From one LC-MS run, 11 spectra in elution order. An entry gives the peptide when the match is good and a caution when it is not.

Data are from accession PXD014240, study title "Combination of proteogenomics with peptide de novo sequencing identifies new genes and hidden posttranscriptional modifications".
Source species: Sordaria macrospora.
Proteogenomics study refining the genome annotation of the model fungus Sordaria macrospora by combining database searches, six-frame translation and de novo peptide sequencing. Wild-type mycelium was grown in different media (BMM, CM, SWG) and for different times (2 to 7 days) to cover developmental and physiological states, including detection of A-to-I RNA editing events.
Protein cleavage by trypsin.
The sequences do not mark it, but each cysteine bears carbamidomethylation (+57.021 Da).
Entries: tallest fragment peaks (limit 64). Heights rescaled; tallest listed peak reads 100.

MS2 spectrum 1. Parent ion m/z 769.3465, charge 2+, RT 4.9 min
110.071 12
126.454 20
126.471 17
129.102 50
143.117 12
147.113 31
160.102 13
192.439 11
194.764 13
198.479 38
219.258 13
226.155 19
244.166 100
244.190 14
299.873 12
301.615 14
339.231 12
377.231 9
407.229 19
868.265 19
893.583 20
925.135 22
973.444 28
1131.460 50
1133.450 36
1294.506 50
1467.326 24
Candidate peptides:
1. GPIHCHNEADYPK | highly likely, 90%
Precursor mass error: +0.3 ppm
Labelled peaks:
110.071 12 H immonium
126.454 20 unassigned
126.471 17 unassigned
129.102 50 y1-H2O
143.117 12 unassigned
147.113 31 y1
160.102 13 unassigned
192.439 11 unassigned
194.764 13 unassigned
198.479 38 unassigned
219.258 13 unassigned
226.155 19 y2-H2O
244.166 100 y2
244.190 14 unassigned
299.873 12 unassigned
301.615 14 unassigned
339.231 12 unassigned
377.231 9 unassigned
407.229 19 y3
868.265 19 unassigned
893.583 20 unassigned
925.135 22 unassigned
973.444 28 y8
1131.460 50 b10
1133.450 36 y9
1294.506 50 b11
1467.326 24 unassigned

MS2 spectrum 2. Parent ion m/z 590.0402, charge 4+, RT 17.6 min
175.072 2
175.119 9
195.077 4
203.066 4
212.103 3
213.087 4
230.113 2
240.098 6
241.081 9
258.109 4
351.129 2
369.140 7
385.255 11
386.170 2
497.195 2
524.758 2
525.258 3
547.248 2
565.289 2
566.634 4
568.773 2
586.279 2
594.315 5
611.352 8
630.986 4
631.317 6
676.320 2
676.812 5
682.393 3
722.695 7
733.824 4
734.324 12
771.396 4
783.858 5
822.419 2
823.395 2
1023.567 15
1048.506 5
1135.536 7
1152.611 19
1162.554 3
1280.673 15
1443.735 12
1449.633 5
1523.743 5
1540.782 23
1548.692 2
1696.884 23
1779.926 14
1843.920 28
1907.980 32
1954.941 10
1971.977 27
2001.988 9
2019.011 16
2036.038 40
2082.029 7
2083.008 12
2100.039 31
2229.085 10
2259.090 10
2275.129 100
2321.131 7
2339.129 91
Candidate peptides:
1. QEQQM(ox)RPYQEANRAPEPLR | almost certain, 99%
Precursor mass error: -1.1 ppm
Labelled peaks:
175.072 2 unassigned
175.119 9 y1
195.077 4 unassigned
203.066 4 unassigned
212.103 3 unassigned
213.087 4 unassigned
230.113 2 a2
240.098 6 b2-H2O
241.081 9 b2-NH3
258.109 4 b2
351.129 2 unassigned
369.140 7 b3-NH3
385.255 11 y3
386.170 2 b3
497.195 2 b4-NH3
524.758 2 unassigned
525.258 3 unassigned
547.248 2 unassigned
565.289 2 unassigned
566.634 4 unassigned
568.773 2 unassigned
586.279 2 unassigned
594.315 5 unassigned
611.352 8 y5
630.986 4 unassigned
631.317 6 unassigned
676.320 2 unassigned
676.812 5 unassigned
682.393 3 y6
722.695 7 unassigned
733.824 4 unassigned
734.324 12 unassigned
771.396 4 unassigned
783.858 5 unassigned
822.419 2 unassigned
823.395 2 unassigned
1023.567 15 y9
1048.506 5 unassigned
1135.536 7 unassigned
1152.611 19 y10
1162.554 3 unassigned
1280.673 15 y11
1443.735 12 y12
1449.633 5 unassigned
1523.743 5 unassigned
1540.782 23 y13
1548.692 2 unassigned
1696.884 23 y14
1779.926 14 y15-CH4SO
1843.920 28 y15
1907.980 32 y16-CH4SO
1954.941 10 y16-NH3
1971.977 27 y16
2001.988 9 unassigned
2019.011 16 unassigned
2036.038 40 y17-CH4SO
2082.029 7 y17-H2O
2083.008 12 y17-NH3
2100.039 31 y17
2229.085 10 y18
2259.090 10 unassigned
2275.129 100 unassigned
2321.131 7 unassigned
2339.129 91 unassigned

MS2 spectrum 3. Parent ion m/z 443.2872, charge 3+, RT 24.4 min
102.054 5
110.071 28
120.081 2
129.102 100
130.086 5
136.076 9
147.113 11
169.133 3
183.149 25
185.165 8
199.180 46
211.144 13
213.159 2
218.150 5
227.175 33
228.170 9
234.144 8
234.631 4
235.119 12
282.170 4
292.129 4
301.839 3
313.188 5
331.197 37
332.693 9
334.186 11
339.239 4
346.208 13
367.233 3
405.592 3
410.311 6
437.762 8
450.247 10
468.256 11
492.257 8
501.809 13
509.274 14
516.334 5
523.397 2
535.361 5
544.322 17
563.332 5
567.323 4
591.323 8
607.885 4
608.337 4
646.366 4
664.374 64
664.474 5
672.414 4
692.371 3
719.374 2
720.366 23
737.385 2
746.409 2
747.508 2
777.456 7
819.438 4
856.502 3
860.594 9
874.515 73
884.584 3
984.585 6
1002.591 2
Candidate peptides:
1. ILVKPLPVHPSK | almost certain, 99%
Precursor mass error: +0.8 ppm
Labelled peaks:
102.054 5 unassigned
110.071 28 H immonium
120.081 2 unassigned
129.102 100 y1-H2O
130.086 5 y1-NH3
136.076 9 unassigned
147.113 11 y1
169.133 3 unassigned
183.149 25 internal PL-CO
185.165 8 internal LV-CO
199.180 46 a2
211.144 13 internal PL
213.159 2 internal LV
218.150 5 unassigned
227.175 33 b2
228.170 9 internal VK
234.144 8 y2
234.631 4 y4^2+
235.119 12 internal HP
282.170 4 unassigned
292.129 4 unassigned
301.839 3 unassigned
313.188 5 y3-H2O
331.197 37 y3
332.693 9 y6^2+
334.186 11 internal PVH
339.239 4 internal KPL
346.208 13 unassigned
367.233 3 unassigned
405.592 3 y11^3+
410.311 6 unassigned
437.762 8 y8^2+
450.247 10 y4-H2O
468.256 11 y4
492.257 8 unassigned
501.809 13 y9^2+
509.274 14 unassigned
516.334 5 unassigned
523.397 2 unassigned
535.361 5 unassigned
544.322 17 internal PLPVH
563.332 5 unassigned
567.323 4 y5
591.323 8 unassigned
607.885 4 y11^2+
608.337 4 unassigned
646.366 4 y6-H2O
664.374 64 y6
664.474 5 b6
672.414 4 unassigned
692.371 3 unassigned
719.374 2 unassigned
720.366 23 unassigned
737.385 2 unassigned
746.409 2 unassigned
747.508 2 unassigned
777.456 7 y7
819.438 4 unassigned
856.502 3 y8-H2O
860.594 9 b8
874.515 73 y8
884.584 3 unassigned
984.585 6 y9-H2O
1002.591 2 unassigned
Probably mixed in: FRTSVEVYGAAK/3 at m/z 443.24, with 218.15 is y2, 346.21 is y4, 492.26 is b4, 509.27 is y5, 591.32 is b5, 608.34 is y6, 720.37 is b6, 737.39 is y7, 819.44 is b7

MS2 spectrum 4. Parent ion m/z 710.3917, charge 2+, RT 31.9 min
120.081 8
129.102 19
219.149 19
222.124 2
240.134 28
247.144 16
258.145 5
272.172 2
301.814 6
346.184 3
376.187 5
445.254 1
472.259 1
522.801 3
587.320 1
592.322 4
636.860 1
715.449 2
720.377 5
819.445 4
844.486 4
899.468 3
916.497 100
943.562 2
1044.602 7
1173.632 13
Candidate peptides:
1. FVEKPVQFVGNR | almost certain, 99%
Precursor mass error: +1.3 ppm
Labelled peaks:
120.081 8 F immonium
129.102 19 unassigned
219.149 19 a2
222.124 2 unassigned
240.134 28 internal EK-H2O
247.144 16 b2
258.145 5 internal EK
272.172 2 unassigned
301.814 6 unassigned
346.184 3 y3
376.187 5 b3
445.254 1 y4
472.259 1 internal PVQF
522.801 3 y9^2+
587.320 1 y10^2+
592.322 4 y5
636.860 1 y11^2+
715.449 2 unassigned
720.377 5 y6
819.445 4 y7
844.486 4 unassigned
899.468 3 y8-NH3
916.497 100 y8
943.562 2 unassigned
1044.602 7 y9
1173.632 13 y10

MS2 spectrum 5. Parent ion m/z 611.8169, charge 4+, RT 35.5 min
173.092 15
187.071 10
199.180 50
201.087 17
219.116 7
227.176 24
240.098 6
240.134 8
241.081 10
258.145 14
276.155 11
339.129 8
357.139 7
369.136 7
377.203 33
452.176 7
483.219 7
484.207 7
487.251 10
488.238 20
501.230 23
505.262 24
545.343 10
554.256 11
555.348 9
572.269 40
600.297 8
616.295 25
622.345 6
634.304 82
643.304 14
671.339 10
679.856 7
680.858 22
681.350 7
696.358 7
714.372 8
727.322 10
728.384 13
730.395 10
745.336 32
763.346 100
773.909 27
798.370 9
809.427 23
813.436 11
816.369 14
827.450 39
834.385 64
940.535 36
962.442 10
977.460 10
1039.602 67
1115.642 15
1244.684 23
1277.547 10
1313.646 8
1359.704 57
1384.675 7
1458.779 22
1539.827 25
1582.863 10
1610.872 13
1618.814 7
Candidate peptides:
1. LLEEKDVLVKGEEGAAEEQTEK | almost certain, 99%
Precursor mass error: +2.3 ppm
Labelled peaks:
173.092 15 internal AE-CO
187.071 10 internal GE
199.180 50 a2
201.087 17 internal AE
219.116 7 unassigned
227.176 24 b2
240.098 6 unassigned
240.134 8 unassigned
241.081 10 unassigned
258.145 14 y2-H2O
276.155 11 y2
339.129 8 unassigned
357.139 7 unassigned
369.136 7 unassigned
377.203 33 y3
452.176 7 unassigned
483.219 7 unassigned
484.207 7 unassigned
487.251 10 y4-H2O
488.238 20 y4-NH3
501.230 23 unassigned
505.262 24 y4
545.343 10 unassigned
554.256 11 unassigned
555.348 9 unassigned
572.269 40 unassigned
600.297 8 unassigned
616.295 25 y5-H2O
622.345 6 unassigned
634.304 82 y5
643.304 14 unassigned
671.339 10 unassigned
679.856 7 unassigned
680.858 22 unassigned
681.350 7 unassigned
696.358 7 unassigned
714.372 8 unassigned
727.322 10 unassigned
728.384 13 b6
730.395 10 unassigned
745.336 32 y6-H2O
763.346 100 y6
773.909 27 unassigned
798.370 9 unassigned
809.427 23 unassigned
813.436 11 unassigned
816.369 14 y7-H2O
827.450 39 b7
834.385 64 y7
940.535 36 b8
962.442 10 y9
977.460 10 unassigned
1039.602 67 b9
1115.642 15 unassigned
1244.684 23 unassigned
1277.547 10 y12
1313.646 8 unassigned
1359.704 57 unassigned
1384.675 7 unassigned
1458.779 22 unassigned
1539.827 25 b14
1582.863 10 a15
1610.872 13 b15
1618.814 7 unassigned

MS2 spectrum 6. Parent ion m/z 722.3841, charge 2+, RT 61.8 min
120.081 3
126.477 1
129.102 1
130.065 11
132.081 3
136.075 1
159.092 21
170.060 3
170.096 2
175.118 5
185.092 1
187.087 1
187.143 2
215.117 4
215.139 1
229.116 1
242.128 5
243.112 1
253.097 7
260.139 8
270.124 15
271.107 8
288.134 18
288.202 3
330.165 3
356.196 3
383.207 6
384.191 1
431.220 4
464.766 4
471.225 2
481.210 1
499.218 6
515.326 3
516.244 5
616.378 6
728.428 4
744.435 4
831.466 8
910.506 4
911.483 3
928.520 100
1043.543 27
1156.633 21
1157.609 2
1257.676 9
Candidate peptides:
1. WTIDPSQTNLIR | almost certain, 99%
Precursor mass error: +1.3 ppm
Labelled peaks:
120.081 3 unassigned
126.477 1 unassigned
129.102 1 unassigned
130.065 11 unassigned
132.081 3 unassigned
136.075 1 unassigned
159.092 21 W immonium
170.060 3 unassigned
170.096 2 unassigned
175.118 5 y1
185.092 1 internal PS
187.087 1 unassigned
187.143 2 internal TI-CO
215.117 4 unassigned
215.139 1 internal TI
229.116 1 internal ID
242.128 5 unassigned
243.112 1 unassigned
253.097 7 unassigned
260.139 8 a2
270.124 15 b2-H2O
271.107 8 unassigned
288.134 18 b2
288.202 3 y2
330.165 3 internal TID
356.196 3 unassigned
383.207 6 b3-H2O
384.191 1 unassigned
431.220 4 unassigned
464.766 4 y8^2+
471.225 2 unassigned
481.210 1 unassigned
499.218 6 unassigned
515.326 3 y4
516.244 5 b4
616.378 6 y5
728.428 4 unassigned
744.435 4 y6
831.466 8 y7
910.506 4 y8-H2O
911.483 3 unassigned
928.520 100 y8
1043.543 27 y9
1156.633 21 y10
1157.609 2 unassigned
1257.676 9 y11

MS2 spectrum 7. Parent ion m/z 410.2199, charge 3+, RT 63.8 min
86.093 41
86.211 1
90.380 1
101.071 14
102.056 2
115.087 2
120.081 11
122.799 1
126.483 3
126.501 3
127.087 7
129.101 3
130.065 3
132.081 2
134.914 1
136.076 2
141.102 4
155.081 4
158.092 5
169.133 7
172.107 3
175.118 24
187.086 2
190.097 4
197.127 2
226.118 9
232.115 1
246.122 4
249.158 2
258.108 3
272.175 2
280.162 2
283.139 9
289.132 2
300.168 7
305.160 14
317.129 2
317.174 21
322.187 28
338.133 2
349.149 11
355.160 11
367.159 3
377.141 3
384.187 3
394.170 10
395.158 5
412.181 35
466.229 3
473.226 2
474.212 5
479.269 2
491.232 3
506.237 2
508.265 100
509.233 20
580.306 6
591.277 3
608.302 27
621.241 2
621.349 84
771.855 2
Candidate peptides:
1. GPQEPVLWFR | almost certain, 99%
Precursor mass error: -1.8 ppm
Labelled peaks:
86.093 41 unassigned
86.211 1 unassigned
90.380 1 unassigned
101.071 14 Q immonium
102.056 2 E immonium
115.087 2 unassigned
120.081 11 F immonium
122.799 1 unassigned
126.483 3 unassigned
126.501 3 unassigned
127.087 7 a2
129.101 3 unassigned
130.065 3 unassigned
132.081 2 unassigned
134.914 1 unassigned
136.076 2 unassigned
141.102 4 unassigned
155.081 4 b2
158.092 5 y1-NH3
169.133 7 internal PV-CO
172.107 3 unassigned
175.118 24 y1
187.086 2 unassigned
190.097 4 unassigned
197.127 2 internal PV
226.118 9 internal PQ
232.115 1 unassigned
246.122 4 y3-NH3^2+
249.158 2 unassigned
258.108 3 internal QE
272.175 2 internal LW-CO
280.162 2 unassigned
283.139 9 b3
289.132 2 unassigned
300.168 7 internal LW
305.160 14 y2-NH3
317.129 2 unassigned
317.174 21 unassigned
322.187 28 y2
338.133 2 unassigned
349.149 11 unassigned
355.160 11 internal PQE
367.159 3 unassigned
377.141 3 unassigned
384.187 3 a4
394.170 10 b4-H2O
395.158 5 b4-NH3
412.181 35 b4
466.229 3 unassigned
473.226 2 unassigned
474.212 5 unassigned
479.269 2 unassigned
491.232 3 unassigned
506.237 2 unassigned
508.265 100 y3
509.233 20 b5
580.306 6 a6
591.277 3 b6-NH3
608.302 27 b6
621.241 2 unassigned
621.349 84 y4
771.855 2 unassigned

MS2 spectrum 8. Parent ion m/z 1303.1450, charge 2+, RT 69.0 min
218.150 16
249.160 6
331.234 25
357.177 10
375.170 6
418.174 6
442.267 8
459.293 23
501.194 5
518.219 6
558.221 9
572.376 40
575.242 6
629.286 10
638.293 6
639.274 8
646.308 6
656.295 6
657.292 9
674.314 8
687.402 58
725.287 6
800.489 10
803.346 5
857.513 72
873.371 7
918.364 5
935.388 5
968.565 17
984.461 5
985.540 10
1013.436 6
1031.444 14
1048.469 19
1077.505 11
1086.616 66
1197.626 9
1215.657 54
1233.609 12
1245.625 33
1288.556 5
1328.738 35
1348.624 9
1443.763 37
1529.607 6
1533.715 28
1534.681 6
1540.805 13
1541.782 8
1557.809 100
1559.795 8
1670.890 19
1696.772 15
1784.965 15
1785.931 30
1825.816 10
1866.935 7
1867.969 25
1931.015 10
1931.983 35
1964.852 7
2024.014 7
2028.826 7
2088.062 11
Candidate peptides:
1. ASSSANGVM(ox)NINDLETQGIDLQIAK | almost certain, 99%
Precursor mass error: +2.0 ppm
Labelled peaks:
218.150 16 y2
249.160 6 unassigned
331.234 25 y3
357.177 10 internal DLQ
375.170 6 internal M(ox)NI
418.174 6 internal NGVM(ox)
442.267 8 y4-NH3
459.293 23 y4
501.194 5 b6-NH3
518.219 6 b6
558.221 9 unassigned
572.376 40 y5
575.242 6 b7
629.286 10 unassigned
638.293 6 unassigned
639.274 8 unassigned
646.308 6 unassigned
656.295 6 b8-H2O
657.292 9 unassigned
674.314 8 b8
687.402 58 y6
725.287 6 unassigned
800.489 10 y7
803.346 5 unassigned
857.513 72 y8
873.371 7 unassigned
918.364 5 b10-NH3
935.388 5 b10
968.565 17 unassigned
984.461 5 unassigned
985.540 10 unassigned
1013.436 6 unassigned
1031.444 14 b11-NH3
1048.469 19 b11
1077.505 11 unassigned
1086.616 66 y10
1197.626 9 unassigned
1215.657 54 y11
1233.609 12 unassigned
1245.625 33 unassigned
1288.556 5 unassigned
1328.738 35 y12
1348.624 9 unassigned
1443.763 37 y13
1529.607 6 unassigned
1533.715 28 unassigned
1534.681 6 unassigned
1540.805 13 unassigned
1541.782 8 unassigned
1557.809 100 y14
1559.795 8 unassigned
1670.890 19 y15
1696.772 15 unassigned
1784.965 15 unassigned
1785.931 30 unassigned
1825.816 10 unassigned
1866.935 7 unassigned
1867.969 25 y17-CH4SO
1931.015 10 unassigned
1931.983 35 y17
1964.852 7 unassigned
2024.014 7 unassigned
2028.826 7 unassigned
2088.062 11 y19
Probably mixed in: YLDGQGM(ox)EYGQDRPGVVGCFDGGL/2 at m/z 1303.57, with 725.29 is y7, 1077.51 is y11, 1233.61 is y12, 1348.62 is y13, 1533.72 is y15, 1696.77 is y16, 1825.82 is y17

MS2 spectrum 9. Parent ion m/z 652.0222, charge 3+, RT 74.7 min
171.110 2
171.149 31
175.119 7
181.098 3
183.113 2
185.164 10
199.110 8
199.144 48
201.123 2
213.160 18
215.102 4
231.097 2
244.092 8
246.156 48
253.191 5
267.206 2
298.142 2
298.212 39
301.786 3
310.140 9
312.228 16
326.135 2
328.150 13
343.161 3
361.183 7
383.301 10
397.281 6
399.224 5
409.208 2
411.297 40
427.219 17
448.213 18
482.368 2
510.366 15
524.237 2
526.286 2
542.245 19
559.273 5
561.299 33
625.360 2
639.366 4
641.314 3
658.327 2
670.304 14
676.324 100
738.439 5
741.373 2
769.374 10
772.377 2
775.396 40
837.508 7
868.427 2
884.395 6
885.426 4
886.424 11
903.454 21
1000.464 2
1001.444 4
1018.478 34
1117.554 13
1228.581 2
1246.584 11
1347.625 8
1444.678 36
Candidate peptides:
1. VVVIVPTEVDQVDLSDAR | almost certain, 99%
Precursor mass error: +1.5 ppm
Labelled peaks:
171.110 2 unassigned
171.149 31 a2
175.119 7 y1
181.098 3 y3^2+
183.113 2 internal LS-H2O
185.164 10 internal VI-CO
199.110 8 unassigned
199.144 48 b2
201.123 2 internal LS
213.160 18 internal VI
215.102 4 internal VD
231.097 2 internal TE
244.092 8 internal DQ
246.156 48 y2
253.191 5 unassigned
267.206 2 unassigned
298.142 2 unassigned
298.212 39 b3
301.786 3 unassigned
310.140 9 internal PTE-H2O
312.228 16 internal VVI
326.135 2 unassigned
328.150 13 internal PTE
343.161 3 internal VDQ
361.183 7 y3
383.301 10 a4
397.281 6 unassigned
399.224 5 unassigned
409.208 2 unassigned
411.297 40 b4
427.219 17 internal VPTE
448.213 18 y4
482.368 2 a5
510.366 15 b5
524.237 2 unassigned
526.286 2 unassigned
542.245 19 internal PTEVD
559.273 5 y10^2+
561.299 33 y5
625.360 2 unassigned
639.366 4 unassigned
641.314 3 unassigned
658.327 2 unassigned
670.304 14 internal PTEVDQ
676.324 100 y6
738.439 5 unassigned
741.373 2 unassigned
769.374 10 unassigned
772.377 2 y14^2+
775.396 40 y7
837.508 7 b8
868.427 2 unassigned
884.395 6 unassigned
885.426 4 unassigned
886.424 11 y8-NH3
903.454 21 y8
1000.464 2 y9-H2O
1001.444 4 y9-NH3
1018.478 34 y9
1117.554 13 y10
1228.581 2 y11-H2O
1246.584 11 y11
1347.625 8 y12
1444.678 36 y13

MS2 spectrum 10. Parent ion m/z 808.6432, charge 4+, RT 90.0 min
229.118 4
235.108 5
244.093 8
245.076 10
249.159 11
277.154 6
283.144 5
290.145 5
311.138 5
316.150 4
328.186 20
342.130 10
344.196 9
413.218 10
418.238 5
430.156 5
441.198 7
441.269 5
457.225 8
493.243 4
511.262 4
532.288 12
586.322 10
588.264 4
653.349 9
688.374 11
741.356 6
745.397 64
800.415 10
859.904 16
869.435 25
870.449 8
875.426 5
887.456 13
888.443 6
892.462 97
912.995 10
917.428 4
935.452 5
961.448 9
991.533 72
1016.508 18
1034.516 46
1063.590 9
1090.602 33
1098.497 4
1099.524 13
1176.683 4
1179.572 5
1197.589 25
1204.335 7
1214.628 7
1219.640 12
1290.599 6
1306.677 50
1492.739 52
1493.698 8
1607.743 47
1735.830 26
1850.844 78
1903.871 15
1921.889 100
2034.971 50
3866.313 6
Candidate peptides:
1. LVDEPVFSFYLADQDGESEVVFGGVNKDR | almost certain, 99%
Precursor mass error: +0.9 ppm
Labelled peaks:
229.118 4 internal EV
235.108 5 internal FS
244.093 8 internal DQ
245.076 10 internal DE
249.159 11 internal YL-CO
277.154 6 internal YL
283.144 5 internal FY-CO
290.145 5 y2
311.138 5 internal FY
316.150 4 internal SEV
328.186 20 b3
342.130 10 internal DEP
344.196 9 internal PVF
413.218 10 unassigned
418.238 5 y3
430.156 5 internal ADQD
441.198 7 internal VDEP
441.269 5 unassigned
457.225 8 b4
493.243 4 unassigned
511.262 4 unassigned
532.288 12 y4
586.322 10 unassigned
588.264 4 unassigned
653.349 9 b6
688.374 11 y6
741.356 6 internal PVFSFY
745.397 64 y7
800.415 10 b7
859.904 16 y16-NH3^2+
869.435 25 b8-H2O
870.449 8 unassigned
875.426 5 y8-NH3
887.456 13 b8
888.443 6 unassigned
892.462 97 y8
912.995 10 unassigned
917.428 4 y17-NH3^2+
935.452 5 unassigned
961.448 9 y18^2+
991.533 72 y9
1016.508 18 b9-H2O
1034.516 46 b9
1063.590 9 unassigned
1090.602 33 y10
1098.497 4 unassigned
1099.524 13 y20^2+
1176.683 4 unassigned
1179.572 5 b10-H2O
1197.589 25 b10
1204.335 7 unassigned
1214.628 7 unassigned
1219.640 12 y11
1290.599 6 unassigned
1306.677 50 y12
1492.739 52 y14
1493.698 8 unassigned
1607.743 47 y15
1735.830 26 y16
1850.844 78 y17
1903.871 15 y18-H2O
1921.889 100 y18
2034.971 50 y19
3866.313 6 unassigned

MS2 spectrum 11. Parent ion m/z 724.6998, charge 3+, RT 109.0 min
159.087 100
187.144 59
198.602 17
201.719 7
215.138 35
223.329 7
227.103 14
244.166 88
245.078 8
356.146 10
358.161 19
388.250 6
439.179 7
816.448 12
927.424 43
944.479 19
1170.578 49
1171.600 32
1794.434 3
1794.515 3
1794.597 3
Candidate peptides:
1. TLIDELMWPEETLLEDPK | about even, 60%
Labelled peaks:
159.087 100 unassigned
187.144 59 a2
198.602 17 unassigned
201.719 7 unassigned
215.138 35 b2
223.329 7 unassigned
227.103 14 internal PE
244.166 88 y2
245.078 8 internal DE
356.146 10 internal PEE
358.161 19 internal IDE
388.250 6 unassigned
439.179 7 unassigned
816.448 12 unassigned
927.424 43 unassigned
944.479 19 y8
1170.578 49 y10
1171.600 32 unassigned
1794.434 3 unassigned
1794.515 3 unassigned
1794.597 3 unassigned